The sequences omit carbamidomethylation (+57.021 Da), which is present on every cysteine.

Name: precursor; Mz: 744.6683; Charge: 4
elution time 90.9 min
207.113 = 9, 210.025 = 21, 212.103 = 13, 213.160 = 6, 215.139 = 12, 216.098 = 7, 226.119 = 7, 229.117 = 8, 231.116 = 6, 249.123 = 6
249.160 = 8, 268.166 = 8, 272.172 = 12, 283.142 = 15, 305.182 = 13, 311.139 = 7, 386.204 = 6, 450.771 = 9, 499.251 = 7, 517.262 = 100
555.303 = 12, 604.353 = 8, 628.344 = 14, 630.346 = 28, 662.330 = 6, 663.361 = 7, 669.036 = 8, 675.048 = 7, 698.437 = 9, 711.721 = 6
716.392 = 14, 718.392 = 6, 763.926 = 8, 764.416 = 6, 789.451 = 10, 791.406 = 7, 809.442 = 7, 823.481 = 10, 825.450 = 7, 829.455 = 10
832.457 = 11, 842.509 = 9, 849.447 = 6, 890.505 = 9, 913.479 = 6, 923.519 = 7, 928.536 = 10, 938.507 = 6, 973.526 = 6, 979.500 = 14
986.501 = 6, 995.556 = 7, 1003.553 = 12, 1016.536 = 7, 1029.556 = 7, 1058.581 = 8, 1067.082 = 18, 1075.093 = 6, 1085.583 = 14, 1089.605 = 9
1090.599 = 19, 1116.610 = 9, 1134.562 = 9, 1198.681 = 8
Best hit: MVNKKDIVTNNGVIHLIDQVLIPDSAK picked at isotope +1
Match probability: 90%
Mods: none
Formula: C131H224N36O40S
Matched intensity: 48%
Cleavages seen: 14 of 26
Source protein: Periostin (POSTN, Q15063)
Position in protein: 345-371
Species: Homo sapiens
Order taken from the database: M1-V2, N3-I7, N10-I14, P23-D24, S25-K27
Fragment matches: 213.160: internal-IV, 216.098: internal-TN, 229.117: internal-DI, 231.116: b2, 305.182: y3, 499.251: y5-H2O, 517.262: y5, 555.303: b15+++, 630.346: y6, 669.036: b18+++, 711.721: b19+++, 716.392: y13-NH3++, 763.926: b14++, 829.455: b7, 832.457: b15++, 842.509: y8, 928.536: b8, 973.526: y18++, 1029.556: b9, 1058.581: b19-NH3++, 1067.082: b19++, 1085.583: y10, 1116.610: b20++, 1198.681: y11

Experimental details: Organism(s): Homo sapiens. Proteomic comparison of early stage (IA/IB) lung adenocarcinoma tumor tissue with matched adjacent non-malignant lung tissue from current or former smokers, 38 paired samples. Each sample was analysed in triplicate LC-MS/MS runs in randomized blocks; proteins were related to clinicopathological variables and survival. Sample details: material: lung tissue; clinical group: lung adenocarcinoma tumor; method: nanoLC-MS/MS, Q Exactive Plus, data-dependent, label-free. The peptides result from digestion with trypsin. Fragmentation = HCD.